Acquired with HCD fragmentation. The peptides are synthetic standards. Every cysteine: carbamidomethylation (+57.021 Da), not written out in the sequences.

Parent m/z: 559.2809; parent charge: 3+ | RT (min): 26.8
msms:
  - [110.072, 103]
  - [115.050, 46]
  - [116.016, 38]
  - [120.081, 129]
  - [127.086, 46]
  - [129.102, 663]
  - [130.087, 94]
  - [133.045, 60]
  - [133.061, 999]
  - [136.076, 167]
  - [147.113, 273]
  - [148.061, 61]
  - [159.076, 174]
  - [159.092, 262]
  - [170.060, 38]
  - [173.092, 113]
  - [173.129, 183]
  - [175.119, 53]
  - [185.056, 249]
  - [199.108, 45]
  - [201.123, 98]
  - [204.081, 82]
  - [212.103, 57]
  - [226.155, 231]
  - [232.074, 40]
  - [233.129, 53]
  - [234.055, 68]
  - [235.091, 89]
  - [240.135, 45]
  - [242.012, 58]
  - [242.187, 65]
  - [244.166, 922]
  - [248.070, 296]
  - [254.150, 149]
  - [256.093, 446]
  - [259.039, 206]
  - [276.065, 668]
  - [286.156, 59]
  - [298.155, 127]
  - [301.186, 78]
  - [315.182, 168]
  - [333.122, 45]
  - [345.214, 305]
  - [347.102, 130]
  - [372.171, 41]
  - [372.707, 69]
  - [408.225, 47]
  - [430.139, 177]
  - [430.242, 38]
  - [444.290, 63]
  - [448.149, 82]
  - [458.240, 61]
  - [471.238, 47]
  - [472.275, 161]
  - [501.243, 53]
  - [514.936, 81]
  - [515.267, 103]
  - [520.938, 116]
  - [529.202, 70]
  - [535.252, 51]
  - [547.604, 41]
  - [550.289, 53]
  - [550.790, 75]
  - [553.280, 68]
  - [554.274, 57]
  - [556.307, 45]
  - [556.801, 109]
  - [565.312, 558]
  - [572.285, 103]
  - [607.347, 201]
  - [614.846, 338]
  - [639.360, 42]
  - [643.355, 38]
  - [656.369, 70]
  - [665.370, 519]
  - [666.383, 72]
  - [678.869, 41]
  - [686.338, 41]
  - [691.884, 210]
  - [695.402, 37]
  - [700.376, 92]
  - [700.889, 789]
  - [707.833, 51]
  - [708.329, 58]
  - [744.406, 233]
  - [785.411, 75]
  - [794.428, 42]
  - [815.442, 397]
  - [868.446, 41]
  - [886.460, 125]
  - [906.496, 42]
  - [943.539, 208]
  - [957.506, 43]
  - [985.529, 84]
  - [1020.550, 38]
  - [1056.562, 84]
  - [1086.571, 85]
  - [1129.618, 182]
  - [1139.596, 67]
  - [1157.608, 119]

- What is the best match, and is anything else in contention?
  1. DCATVWKAHYVTPK (prob. 99%)

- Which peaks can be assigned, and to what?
  110.072 Imm-H; 129.102 y1-18; 130.087 y1-17; 133.045 Imm-C(cam); 136.076 Imm-Y; 147.113 y1; 159.092 Imm-W; 173.092 internal AT; 173.129 internal TV-28; 199.108 internal TP; 201.123 internal TV; 204.081 internal CA-28; 226.155 y2-18; 232.074 internal CA; 244.166 y2; 248.070 a2; 276.065 b2; 286.156 internal VW; 315.182 internal WK; 333.122 internal CAT; 345.214 y3; 347.102 b3; 372.707 y6^2; 408.225 y7^2; 430.139 b4-18; 448.149 b4; 458.240 internal ATVW; 471.238 internal AHYV; 472.275 y8^2; 501.243 internal HYVT; 520.938 y13^3; 535.252 b9^2; 553.280 precursor-18^3; 556.307 y9-18^2; 556.801 y9-17^2; 565.312 y9^2; 607.347 y5; 614.846 y10^2; 656.369 y11-18^2; 665.370 y11^2; 691.884 y12-18^2; 700.889 y12^2; 707.833 b12-18^2; 708.329 b12-17^2; 744.406 y6; 815.442 y7; 943.539 y8; 1129.618 y9